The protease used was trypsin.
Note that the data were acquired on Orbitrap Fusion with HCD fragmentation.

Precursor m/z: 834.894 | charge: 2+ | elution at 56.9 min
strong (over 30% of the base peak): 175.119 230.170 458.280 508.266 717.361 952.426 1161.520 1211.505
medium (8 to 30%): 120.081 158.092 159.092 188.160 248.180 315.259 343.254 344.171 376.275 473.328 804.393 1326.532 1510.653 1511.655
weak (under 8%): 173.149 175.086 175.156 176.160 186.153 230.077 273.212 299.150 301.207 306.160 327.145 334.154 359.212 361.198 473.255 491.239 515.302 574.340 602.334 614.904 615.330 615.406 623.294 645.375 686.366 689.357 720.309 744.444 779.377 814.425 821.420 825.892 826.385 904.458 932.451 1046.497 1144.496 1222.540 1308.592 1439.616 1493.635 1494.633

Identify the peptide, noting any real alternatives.
[+229.1629]-LDGSDSQNDFWR
Match probability: 99%

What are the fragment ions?
Imm-F	120.081
y1-NH3	158.092
Imm-W	159.092
y1	175.119
internal ND	230.077
cleaved tag	230.170
internal FW-CO	306.160
a1	315.259
internal FW	334.154
b1	343.254
y2-NH3	344.171
y2	361.198
b2	458.280
y3-NH3	491.239
y3	508.266
b3	515.302
a4	574.340
b4	602.334
y4	623.294
b5	717.361
y5-NH3	720.309
b6	804.393
parent-H2O++	825.892
parent-NH3++	826.385
a7	904.458
b7	932.451
y7	952.426
b8	1046.497
b9-NH3	1144.496
b9	1161.520
y10	1211.505
b10	1308.592
y11	1326.532